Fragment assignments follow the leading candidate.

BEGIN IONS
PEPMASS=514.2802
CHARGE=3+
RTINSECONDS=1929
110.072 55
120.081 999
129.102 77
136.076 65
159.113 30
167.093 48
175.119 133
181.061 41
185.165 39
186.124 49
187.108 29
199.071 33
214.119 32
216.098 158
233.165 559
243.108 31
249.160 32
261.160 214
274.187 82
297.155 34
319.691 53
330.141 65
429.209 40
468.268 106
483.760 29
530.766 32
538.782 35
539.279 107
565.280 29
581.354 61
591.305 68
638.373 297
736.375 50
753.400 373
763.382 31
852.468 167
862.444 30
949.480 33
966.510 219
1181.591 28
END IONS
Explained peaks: y1 +R 175.12, y2 +V 274.19, y3 +H(+57.02) 468.27, y4 +L 581.35, y5 +G 638.37, y5++ 319.69, y6 +D 753.40, y7 +V 852.47, y8 +N 966.51, y8++ 483.76, y10 +SQ 1181.59, y10++ 591.31, b2 +FL 261.16, y6-NH3 736.38, y8-NH3 949.48, y9-H2O++ 538.78, y9-NH3++ 539.28, a2 233.17, int(VS-CO) 159.11, int(NV-CO) 186.12, int(VS) 187.11, int(NV) 214.12, int(SQ) 216.10, int(QN) 243.11, int(SQN) 330.14, int(VSQN) 429.21, immonium H 110.07, immonium F 120.08
Match: FLVSQNVDGLH(+57.02)VR
Match probability: 0.90
Elemental formula: C68H109N21O20; Calculated mass: 1539.8158 Da; Precursor error: +1.9 ppm; Intensity explained: 89%; Source protein: NAD-dependent protein deacylase sirtuin-6 (SIRT6, Q8N6T7)

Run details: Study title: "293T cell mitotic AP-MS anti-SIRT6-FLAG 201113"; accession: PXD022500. Source species: Homo sapiens. Sample details: strain: HEK293T; material: cells; treatment: paclitaxel (mitotic arrest); time: mitosis; medium: DMEM with 10% fetal bovine serum; extract: anti-FLAG immunoprecipitation, in-gel digest. The protease here was trypsin. The measurements used Q Exactive HF as the mass spectrometer and HCD for fragmentation.